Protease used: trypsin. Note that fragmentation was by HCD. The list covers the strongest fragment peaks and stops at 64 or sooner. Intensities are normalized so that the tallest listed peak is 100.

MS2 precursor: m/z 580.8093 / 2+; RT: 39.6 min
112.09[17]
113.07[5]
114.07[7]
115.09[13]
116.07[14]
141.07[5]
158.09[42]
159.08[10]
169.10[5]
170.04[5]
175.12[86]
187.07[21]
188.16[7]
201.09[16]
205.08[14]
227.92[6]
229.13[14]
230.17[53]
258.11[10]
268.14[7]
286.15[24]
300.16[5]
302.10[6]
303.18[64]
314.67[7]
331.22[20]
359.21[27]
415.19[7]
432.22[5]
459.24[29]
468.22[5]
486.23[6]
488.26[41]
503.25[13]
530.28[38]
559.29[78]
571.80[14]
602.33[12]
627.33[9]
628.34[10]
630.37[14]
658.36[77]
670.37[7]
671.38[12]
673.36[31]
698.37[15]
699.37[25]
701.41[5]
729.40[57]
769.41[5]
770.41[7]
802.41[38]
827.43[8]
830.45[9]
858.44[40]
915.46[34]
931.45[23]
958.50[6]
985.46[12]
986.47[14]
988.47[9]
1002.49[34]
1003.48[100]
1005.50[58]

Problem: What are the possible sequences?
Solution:
1. (+229.16)-EEAVAEGAR	secure

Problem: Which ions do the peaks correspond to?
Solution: 112.09 is imm R-17, 158.09 is y1-17, 159.08 is internal EG-28, 175.12 is y1, 187.07 is internal EG, 201.09 is internal EA, 229.13 is y2-17, 230.17 is cleaved tag, 258.11 is internal AEG, 286.15 is y3-17, 300.16 is internal EAV, 303.18 is y3, 331.22 is a1, 359.21 is b1, 415.19 is y4-17, 432.22 is y4, 486.23 is y5-17, 488.26 is b2, 503.25 is y5, 559.29 is b3, 571.80 is precursor-18^2, 602.33 is y6, 630.37 is a4, 658.36 is b4, 673.36 is y7, 701.41 is a5, 729.40 is b5, 802.41 is y8, 830.45 is a6, 858.44 is b6, 915.46 is b7